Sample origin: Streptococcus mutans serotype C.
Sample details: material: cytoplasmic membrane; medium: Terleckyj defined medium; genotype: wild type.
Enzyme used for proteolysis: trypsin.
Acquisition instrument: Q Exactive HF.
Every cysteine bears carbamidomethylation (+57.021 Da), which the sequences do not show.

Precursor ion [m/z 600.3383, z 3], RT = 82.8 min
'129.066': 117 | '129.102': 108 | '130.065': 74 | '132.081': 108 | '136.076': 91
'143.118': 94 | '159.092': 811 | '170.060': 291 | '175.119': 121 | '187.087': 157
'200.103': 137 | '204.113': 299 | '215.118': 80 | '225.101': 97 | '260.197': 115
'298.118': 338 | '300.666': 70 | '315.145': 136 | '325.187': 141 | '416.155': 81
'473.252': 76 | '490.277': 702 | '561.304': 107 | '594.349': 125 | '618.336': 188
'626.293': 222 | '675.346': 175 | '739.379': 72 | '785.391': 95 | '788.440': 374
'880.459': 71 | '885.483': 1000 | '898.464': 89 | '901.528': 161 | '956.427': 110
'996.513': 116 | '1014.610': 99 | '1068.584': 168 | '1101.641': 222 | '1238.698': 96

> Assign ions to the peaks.
175.12,y1
490.28,y4
618.34,y5
788.44,y7
901.53,y8
1014.61,y9
1101.64,y10
1238.70,y11
129.07,b2
200.10,b3
561.30,b6
785.39,b8
1068.58,b11
473.25,y4-NH3
136.08,immonium Y

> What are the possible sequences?
AGAVYVHSLLGIQPFAR, probability 0.99

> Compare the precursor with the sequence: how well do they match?
Error in ppm: +2.3 (calculated m/z 600.3369).

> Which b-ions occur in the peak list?
b2, b3, b6, b8 and b11.

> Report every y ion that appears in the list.
y1, y4, y5, y7, y8, y9, y10 and y11.